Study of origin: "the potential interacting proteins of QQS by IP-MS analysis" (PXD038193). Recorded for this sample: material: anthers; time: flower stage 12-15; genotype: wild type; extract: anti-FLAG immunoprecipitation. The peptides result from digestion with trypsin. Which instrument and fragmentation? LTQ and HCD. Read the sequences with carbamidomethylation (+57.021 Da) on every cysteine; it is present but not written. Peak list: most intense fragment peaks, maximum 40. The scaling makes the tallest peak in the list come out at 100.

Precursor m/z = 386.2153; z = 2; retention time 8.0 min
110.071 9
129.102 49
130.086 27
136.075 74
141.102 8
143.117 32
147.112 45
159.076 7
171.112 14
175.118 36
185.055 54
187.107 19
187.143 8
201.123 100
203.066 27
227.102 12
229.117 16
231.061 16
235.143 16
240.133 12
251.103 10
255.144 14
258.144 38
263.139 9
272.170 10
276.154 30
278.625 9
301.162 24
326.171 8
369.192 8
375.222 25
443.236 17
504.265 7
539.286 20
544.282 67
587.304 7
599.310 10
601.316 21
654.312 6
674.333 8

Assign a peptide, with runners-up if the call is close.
{"VAPEVEK": 0.98}

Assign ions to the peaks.
y1-H2O (129.10); y1-NH3 (130.09); a2 (143.12); y1 (147.11); b2 (171.11); y2-H2O (258.14); y2 (276.15); y5^2 (301.16); int. PEV (326.17); y3 (375.22); y4 (504.27); y5 (601.32)

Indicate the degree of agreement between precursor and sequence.
Expected m/z 386.2160; deviation -1.8 ppm.